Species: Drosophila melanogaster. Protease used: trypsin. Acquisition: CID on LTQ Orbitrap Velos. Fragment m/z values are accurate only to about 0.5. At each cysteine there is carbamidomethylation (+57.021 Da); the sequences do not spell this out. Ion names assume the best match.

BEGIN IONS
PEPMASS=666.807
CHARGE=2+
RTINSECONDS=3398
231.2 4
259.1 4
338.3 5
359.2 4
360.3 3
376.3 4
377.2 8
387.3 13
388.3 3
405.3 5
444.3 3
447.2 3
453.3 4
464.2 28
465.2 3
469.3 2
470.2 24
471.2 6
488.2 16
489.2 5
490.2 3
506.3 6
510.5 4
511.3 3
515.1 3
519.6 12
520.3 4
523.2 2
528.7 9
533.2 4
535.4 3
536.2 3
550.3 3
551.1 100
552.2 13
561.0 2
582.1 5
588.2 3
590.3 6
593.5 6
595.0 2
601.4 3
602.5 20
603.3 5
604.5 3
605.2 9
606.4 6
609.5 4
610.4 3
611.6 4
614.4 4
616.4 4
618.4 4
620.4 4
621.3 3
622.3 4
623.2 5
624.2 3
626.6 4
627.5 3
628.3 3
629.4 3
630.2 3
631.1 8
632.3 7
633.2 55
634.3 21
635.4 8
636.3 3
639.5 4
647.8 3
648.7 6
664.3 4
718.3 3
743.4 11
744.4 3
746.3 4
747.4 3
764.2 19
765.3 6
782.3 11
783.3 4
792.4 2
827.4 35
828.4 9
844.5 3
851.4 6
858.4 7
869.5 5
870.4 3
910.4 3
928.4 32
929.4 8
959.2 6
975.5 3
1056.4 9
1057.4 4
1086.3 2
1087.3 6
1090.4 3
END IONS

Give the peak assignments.
y4 (464.2), y5 +S (551.1), y6 +I (664.3), y7 +Y (827.4), y8 +T (928.4), y9 +Q (1056.4), y9^2 (528.7), y10^2 +F (602.5), b4 (506.3), b6 +YI (782.3), y5-H2O (533.2), y8-H2O (910.4), b2-H2O (259.1), b3-H2O (387.3), b4-H2O (488.2), b6-H2O (764.2), b7-H2O (851.4), b3-H2O iso1 (388.3), y4 iso1 (465.2), y5 iso1 (552.2), b6 iso1 (783.3), y7 iso1 (828.4), y8 iso1 (929.4), y9 iso1 (1057.4)

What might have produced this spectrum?
EFQTYISSSDR - 0.99

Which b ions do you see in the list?
b4 and b6.

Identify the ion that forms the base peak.
m/z 551.1 represents y5, namely the last 5 residues (SSSDR), charge 1+.

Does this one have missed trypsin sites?
None present.